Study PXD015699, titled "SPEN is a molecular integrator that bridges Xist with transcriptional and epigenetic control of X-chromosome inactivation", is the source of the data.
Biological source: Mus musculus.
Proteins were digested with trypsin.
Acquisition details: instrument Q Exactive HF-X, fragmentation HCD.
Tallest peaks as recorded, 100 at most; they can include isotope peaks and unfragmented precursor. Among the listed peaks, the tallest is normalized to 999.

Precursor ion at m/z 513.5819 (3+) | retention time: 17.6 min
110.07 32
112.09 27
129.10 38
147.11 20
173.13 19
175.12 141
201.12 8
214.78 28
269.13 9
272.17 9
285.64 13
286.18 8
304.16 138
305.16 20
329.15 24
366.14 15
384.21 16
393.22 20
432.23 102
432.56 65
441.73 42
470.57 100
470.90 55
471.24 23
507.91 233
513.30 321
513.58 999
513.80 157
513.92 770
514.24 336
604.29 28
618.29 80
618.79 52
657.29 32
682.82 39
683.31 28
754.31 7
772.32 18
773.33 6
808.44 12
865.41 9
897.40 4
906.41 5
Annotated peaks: H immonium = 110.07, R-NH3 immonium = 112.09, y1 = 175.12, y4^2+ = 285.64, y2 = 304.16, y2 isotope = 305.16, y5^2+ = 329.15, b6^2+ = 384.21, y10^3+ = 432.23, y10^3+ isotope = 432.56, b7^2+ = 441.73, y11^3+ = 470.57, y11^3+ isotope = 470.90, y11^3+ 2nd isotope = 471.24, prec-NH3^3+ = 507.91, prec^3+ = 513.58, prec^3+ isotope = 513.92, b10^2+ = 618.29, b10^2+ isotope = 618.79, y5 = 657.29, b11^2+ = 682.82, b11^2+ isotope = 683.31, y6-H2O = 754.31, y6 = 772.32, b7-NH3 = 865.41
Proposed peptide: EDRIPRDSHEER
Confidence: strong, 90%
Modifications: none
Elemental formula: C61H99N23O24
Calculated monoisotopic mass: 1537.7233 Da
Source protein: Zinc finger CCCH domain-containing protein 13 (Zc3h13, E9Q784)
Species: Mus musculus
Observed mass: 1537.724 Da
Residues the ladder does not order: R3-R6, H9-E10